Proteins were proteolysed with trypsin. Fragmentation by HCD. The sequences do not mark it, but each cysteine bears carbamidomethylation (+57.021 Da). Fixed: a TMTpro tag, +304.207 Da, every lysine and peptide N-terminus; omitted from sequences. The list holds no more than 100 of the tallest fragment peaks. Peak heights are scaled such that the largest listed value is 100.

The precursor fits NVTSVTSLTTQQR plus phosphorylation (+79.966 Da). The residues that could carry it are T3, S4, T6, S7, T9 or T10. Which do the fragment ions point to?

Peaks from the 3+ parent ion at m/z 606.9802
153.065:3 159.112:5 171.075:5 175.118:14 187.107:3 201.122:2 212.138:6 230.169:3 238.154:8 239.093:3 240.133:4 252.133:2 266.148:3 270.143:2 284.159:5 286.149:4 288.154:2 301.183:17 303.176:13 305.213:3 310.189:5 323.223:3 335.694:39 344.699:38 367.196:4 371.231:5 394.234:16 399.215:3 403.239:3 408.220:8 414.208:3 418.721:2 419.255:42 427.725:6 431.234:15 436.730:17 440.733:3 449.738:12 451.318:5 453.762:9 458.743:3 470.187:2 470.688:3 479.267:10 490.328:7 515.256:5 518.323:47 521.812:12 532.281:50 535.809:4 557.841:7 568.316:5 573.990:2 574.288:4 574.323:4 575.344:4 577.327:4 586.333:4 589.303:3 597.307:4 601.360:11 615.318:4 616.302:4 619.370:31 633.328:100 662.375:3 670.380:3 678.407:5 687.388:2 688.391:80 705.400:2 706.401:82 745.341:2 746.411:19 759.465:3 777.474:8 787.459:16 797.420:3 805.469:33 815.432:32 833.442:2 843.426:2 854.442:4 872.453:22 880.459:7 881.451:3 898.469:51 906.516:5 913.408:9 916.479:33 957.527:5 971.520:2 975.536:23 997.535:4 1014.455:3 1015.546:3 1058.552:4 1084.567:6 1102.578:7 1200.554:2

The site is S7: NVTSVTS(ph)LTTQQR. A fit to b(6)+ at 906.516 and y(7)+ at 913.408 is obtained with S7 and not with T6. S7, not T9, is consistent with y(5)+ at 633.328 and y(6)+ at 746.411. Judged by b(4)+ at 706.401, b(5)+ at 805.469 and y(7)+ at 913.408, the fit is to S7 and not to S4.

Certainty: secure
Peaks accounted for:
633.328 y(5)+
706.401 b(4)+
688.391 b(4)-H2O+
532.281 y(4)+
518.323 b(2)+
419.255 b(1)+
916.479 y(8)-H3PO4+
805.469 b(5)+
815.432 y(7)-H3PO4+
619.370 b(3)+
975.536 b(7)-H3PO4+
746.411 y(6)+
787.459 b(5)-H2O+
431.234 y(3)+
175.118 y(1)+
303.176 y(2)+
601.360 b(3)-H2O+
913.408 y(7)+
408.220 y(7)-H3PO4++
777.474 a(5)+
490.328 a(2)+
1102.578 y(10)-H3PO4+
159.112 internal SV-CO
515.256 y(4)-NH3+
678.407 a(4)+
906.516 b(6)+
616.302 y(5)-NH3+
286.149 y(2)-NH3+
615.318 y(5)-H2O+
574.323 prec-H3PO4+++
305.213 tag ion
414.208 y(3)-NH3+
1014.455 y(8)+
458.743 y(8)-H3PO4++
1015.546 y(9)-H3PO4+
187.107 internal SV
201.122 internal VT
270.143 internal VTS-H2O
288.154 internal VTS
1200.554 y(10)+